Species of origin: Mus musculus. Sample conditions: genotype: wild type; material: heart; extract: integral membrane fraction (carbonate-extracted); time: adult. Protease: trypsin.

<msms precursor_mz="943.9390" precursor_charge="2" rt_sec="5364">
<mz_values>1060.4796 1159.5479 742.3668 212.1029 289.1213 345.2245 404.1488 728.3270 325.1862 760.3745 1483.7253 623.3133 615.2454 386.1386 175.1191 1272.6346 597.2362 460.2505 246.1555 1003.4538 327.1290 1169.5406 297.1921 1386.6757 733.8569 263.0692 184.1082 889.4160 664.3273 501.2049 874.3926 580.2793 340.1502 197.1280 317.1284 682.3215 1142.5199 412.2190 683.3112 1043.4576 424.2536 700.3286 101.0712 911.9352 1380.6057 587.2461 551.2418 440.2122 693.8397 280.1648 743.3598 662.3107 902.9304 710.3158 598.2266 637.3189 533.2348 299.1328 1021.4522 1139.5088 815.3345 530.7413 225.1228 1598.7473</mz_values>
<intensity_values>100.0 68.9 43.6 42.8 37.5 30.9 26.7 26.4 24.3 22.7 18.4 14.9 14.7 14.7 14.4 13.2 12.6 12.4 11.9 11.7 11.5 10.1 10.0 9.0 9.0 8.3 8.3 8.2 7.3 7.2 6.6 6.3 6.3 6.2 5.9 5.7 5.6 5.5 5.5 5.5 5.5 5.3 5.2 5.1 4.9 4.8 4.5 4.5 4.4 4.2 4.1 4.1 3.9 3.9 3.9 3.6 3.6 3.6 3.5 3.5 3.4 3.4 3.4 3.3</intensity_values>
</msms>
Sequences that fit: {"(fo)-IM(ox)DPNIVGNEHYDVAR": "80%", "anything else": "20%"}
Peaks accounted for: 175.12: y1, 246.16: y2, 345.22: y3, 460.25: y4, 623.31: y5, 760.37: y6, 889.42: y7, 1003.45: y8, 1060.48: y9, 530.74: y9^2, 1159.55: y10, 580.28: y10^2, 1272.63: y11, 1386.68: y12, 693.84: y12^2, 1483.73: y13, 742.37: y13^2, 1598.75: y14, 289.12: b2, 404.15: b3, 501.20: b4, 615.25: b5, 728.33: b6, 1043.46: y9-NH3, 1142.52: y10-NH3, 733.86: y13-NH3^2, 225.12: b2-CH4SO, 340.15: b3-CH4SO, 386.14: b3-H2O, 551.24: b5-CH4SO, 597.24: b5-H2O, 664.33: b6-CH4SO, 710.32: b6-H2O, 587.25: a5, 700.33: a6, 911.94: precursor-CH4SO^2, 184.11: internal PN-CO, 212.10: internal PN, 263.07: internal M(ox)D, 325.19: internal PNI, 327.13: internal DPN, 424.25: internal PNIV, 440.21: internal DPNI